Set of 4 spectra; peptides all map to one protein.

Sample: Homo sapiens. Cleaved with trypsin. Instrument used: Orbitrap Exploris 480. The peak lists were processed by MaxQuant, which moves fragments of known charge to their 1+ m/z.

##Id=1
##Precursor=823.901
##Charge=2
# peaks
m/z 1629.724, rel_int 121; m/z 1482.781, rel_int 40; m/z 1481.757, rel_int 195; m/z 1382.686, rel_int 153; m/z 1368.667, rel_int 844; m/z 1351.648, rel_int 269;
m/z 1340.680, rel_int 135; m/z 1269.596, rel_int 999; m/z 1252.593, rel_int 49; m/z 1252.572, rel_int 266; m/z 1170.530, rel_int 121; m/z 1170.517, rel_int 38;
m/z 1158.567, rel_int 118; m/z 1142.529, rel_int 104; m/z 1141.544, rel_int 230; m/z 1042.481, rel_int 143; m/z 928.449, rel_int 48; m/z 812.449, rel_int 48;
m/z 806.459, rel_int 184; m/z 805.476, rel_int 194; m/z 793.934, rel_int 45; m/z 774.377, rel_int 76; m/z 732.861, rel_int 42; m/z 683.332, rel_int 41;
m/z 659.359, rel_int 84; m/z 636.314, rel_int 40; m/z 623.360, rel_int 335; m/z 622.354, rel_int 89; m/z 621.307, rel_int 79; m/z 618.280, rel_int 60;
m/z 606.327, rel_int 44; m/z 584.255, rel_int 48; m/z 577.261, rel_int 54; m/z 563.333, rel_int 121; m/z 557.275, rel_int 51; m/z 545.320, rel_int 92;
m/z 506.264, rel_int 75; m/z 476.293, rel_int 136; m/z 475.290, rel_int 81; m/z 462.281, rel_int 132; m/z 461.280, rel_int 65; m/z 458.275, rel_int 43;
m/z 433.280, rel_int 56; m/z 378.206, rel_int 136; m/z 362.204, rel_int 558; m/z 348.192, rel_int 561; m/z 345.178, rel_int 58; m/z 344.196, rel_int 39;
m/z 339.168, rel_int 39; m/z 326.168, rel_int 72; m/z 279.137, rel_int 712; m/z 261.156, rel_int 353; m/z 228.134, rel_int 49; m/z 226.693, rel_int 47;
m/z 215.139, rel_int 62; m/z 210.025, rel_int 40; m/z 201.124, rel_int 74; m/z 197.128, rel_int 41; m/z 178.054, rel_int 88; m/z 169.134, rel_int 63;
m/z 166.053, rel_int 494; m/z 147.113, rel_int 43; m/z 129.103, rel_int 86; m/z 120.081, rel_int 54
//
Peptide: VPEEEKDTNVQVLM[Oxidation]
ID confidence: almost certain
Lower-ranked matches: none
Peak assignments: 166.053 is y1, 169.134 is a2, 197.128 is b2, 215.139 is y2-CH4SO, 228.134 is int VQ, 279.137 is y2, 326.168 is b3, 345.178 is int KDT, 378.206 is y3, 506.264 is y4, 584.255 is b5, 732.861 is b13-NH3++, 1141.544 is b10, 1252.572 is b11-NH3, 1269.596 is b11, 1351.648 is b12-NH3, 1368.667 is b12, 1481.757 is b13

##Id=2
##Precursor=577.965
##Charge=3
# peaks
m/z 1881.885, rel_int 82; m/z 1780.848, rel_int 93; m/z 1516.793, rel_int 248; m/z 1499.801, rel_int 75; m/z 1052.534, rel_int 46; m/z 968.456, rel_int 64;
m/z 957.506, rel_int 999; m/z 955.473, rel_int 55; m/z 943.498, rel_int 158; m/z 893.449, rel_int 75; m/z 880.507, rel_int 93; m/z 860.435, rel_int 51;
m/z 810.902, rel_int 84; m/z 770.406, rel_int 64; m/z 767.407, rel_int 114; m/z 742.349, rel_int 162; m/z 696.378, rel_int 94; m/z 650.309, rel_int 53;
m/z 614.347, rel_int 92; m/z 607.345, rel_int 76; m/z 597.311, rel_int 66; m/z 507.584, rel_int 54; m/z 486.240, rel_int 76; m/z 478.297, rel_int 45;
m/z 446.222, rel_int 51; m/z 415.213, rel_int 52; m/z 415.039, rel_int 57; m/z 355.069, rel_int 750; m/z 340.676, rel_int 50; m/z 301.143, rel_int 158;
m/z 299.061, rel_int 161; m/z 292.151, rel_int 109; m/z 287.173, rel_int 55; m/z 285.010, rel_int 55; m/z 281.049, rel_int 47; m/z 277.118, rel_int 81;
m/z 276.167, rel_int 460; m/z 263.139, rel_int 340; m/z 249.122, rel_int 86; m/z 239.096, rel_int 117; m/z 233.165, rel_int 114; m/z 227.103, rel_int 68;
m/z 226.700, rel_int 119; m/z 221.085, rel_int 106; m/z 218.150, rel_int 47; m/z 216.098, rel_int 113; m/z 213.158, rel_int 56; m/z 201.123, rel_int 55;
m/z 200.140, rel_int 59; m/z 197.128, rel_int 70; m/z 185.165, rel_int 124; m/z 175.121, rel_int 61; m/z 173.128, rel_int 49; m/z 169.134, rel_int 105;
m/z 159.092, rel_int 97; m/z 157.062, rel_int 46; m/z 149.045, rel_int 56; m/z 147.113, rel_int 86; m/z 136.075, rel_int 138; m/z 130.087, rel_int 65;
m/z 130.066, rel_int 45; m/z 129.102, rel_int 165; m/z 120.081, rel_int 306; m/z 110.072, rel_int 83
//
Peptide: SQNRPPPNAYELFAK
ID confidence: almost certain
Lower-ranked matches: none
Peak assignments: 120.081 is imm F, 129.102 is y1-H2O, 130.087 is y1-NH3, 136.075 is imm Y, 147.113 is y1, 200.140 is y2-H2O, 201.123 is y2-NH3, 216.098 is b2, 218.150 is y2, 292.151 is b5++, 340.676 is b6++, 446.222 is b8++, 478.297 is y4, 486.240 is b4, 607.345 is y5, 770.406 is y6, 955.473 is y8, 1052.534 is y9, 1516.793 is y13

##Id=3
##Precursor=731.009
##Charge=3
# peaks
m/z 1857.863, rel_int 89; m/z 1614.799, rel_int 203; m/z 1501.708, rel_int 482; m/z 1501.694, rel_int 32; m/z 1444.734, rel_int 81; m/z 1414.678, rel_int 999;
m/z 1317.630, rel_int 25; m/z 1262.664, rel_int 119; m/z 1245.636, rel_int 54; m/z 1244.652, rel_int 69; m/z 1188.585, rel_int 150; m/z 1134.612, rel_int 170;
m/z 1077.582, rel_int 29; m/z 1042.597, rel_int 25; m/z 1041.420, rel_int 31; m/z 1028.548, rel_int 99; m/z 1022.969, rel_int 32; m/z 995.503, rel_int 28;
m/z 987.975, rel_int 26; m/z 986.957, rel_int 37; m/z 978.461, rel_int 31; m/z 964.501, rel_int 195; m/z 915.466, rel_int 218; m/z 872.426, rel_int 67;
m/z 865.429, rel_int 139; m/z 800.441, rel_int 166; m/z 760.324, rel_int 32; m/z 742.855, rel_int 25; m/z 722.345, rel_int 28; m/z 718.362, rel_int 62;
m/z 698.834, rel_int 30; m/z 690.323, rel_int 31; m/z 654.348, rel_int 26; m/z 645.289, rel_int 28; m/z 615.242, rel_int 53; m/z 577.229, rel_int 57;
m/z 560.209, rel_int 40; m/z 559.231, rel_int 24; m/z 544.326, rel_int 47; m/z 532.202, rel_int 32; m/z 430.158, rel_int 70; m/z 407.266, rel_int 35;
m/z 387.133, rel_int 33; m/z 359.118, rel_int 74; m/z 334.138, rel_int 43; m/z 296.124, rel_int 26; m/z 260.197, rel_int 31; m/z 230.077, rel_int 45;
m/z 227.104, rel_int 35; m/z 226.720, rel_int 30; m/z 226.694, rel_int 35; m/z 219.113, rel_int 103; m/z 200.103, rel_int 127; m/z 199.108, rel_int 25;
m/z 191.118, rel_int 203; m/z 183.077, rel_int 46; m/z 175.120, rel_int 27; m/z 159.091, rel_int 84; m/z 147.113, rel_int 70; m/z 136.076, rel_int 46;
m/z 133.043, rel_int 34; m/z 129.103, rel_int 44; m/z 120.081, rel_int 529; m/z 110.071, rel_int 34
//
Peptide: FADNELSPEC[Carbamidomethyl]LDGAQHFLK
ID confidence: almost certain
Lower-ranked matches: none
Peak assignments: 110.071 is imm H, 120.081 is imm F, 129.103 is y1-H2O, 133.043 is imm C(cam), 147.113 is y1, 191.118 is a2, 199.108 is int PE-CO, 200.103 is int AQ, 219.113 is b2, 227.104 is int PE, 230.077 is int DN, 260.197 is y2, 334.138 is b3, 359.118 is int DNE, 387.133 is int PEC[Carbamidomethyl], 407.266 is y3, 430.158 is int ADNE, 544.326 is y4, 577.229 is b5, 615.242 is int PEC[Carbamidomethyl]LD, 698.834 is y12-H2O++, 742.855 is y13-NH3++, 760.324 is b7-NH3, 800.441 is y7, 872.426 is y15++, 915.466 is y8, 986.957 is y17++, 1022.969 is b18++, 1028.548 is y9, 1188.585 is y10, 1317.630 is y11, 1414.678 is y12, 1501.708 is y13, 1614.799 is y14, 1857.863 is y16

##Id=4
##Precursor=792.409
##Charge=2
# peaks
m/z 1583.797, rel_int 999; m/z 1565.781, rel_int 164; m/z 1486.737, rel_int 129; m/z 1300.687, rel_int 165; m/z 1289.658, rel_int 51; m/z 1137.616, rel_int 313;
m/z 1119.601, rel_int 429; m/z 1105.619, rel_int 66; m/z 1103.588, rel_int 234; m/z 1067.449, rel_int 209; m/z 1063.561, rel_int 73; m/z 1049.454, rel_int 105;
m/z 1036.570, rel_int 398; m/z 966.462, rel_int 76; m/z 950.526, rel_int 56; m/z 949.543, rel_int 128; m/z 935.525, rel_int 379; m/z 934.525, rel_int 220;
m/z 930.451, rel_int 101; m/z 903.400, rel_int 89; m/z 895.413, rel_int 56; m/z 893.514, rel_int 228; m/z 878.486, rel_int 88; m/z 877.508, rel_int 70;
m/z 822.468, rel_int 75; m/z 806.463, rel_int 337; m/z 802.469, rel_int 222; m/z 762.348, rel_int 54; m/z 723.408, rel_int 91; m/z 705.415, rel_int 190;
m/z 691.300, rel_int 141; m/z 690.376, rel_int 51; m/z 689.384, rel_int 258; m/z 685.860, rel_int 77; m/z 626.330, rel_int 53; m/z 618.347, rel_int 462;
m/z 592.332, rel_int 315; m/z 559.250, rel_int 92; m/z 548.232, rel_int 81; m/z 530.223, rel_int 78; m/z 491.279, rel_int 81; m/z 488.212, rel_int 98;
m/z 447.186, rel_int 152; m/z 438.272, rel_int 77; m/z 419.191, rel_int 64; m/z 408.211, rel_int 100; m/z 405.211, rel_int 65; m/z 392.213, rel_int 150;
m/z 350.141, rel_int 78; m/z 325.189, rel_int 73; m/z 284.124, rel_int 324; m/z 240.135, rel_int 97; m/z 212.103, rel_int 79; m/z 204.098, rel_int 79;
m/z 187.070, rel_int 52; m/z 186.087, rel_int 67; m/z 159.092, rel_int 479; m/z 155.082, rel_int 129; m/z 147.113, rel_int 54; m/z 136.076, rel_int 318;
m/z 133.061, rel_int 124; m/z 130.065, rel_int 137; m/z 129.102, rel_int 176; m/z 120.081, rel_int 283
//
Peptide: PGEYTSFLAPISSSK
ID confidence: highly likely
Lower-ranked matches: none
Peak assignments: 120.081 is imm F, 129.102 is y1-H2O, 136.076 is imm Y, 147.113 is y1, 155.082 is b2, 284.124 is b3, 408.211 is y4, 419.191 is a4, 447.186 is b4, 530.223 is b5-H2O, 548.232 is b5, 618.347 is y6, 689.384 is y7, 802.469 is y8, 895.413 is b8, 949.543 is y9, 966.462 is b9, 1036.570 is y10, 1119.601 is y11-H2O, 1137.616 is y11, 1300.687 is y12, 1486.737 is y14, 1583.797 is parent

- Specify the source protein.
  Protein arginine N-methyltransferase 5 (PRMT5, O14744).

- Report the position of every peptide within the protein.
  SQNRPPPNAYELFAK (288-302), VPEEEKDTNVQVLM (349-362), FADNELSPECLDGAQHFLK (440-458), PGEYTSFLAPISSSK (465-479).

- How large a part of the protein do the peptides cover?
  10% of the sequence (63 out of 637 residues).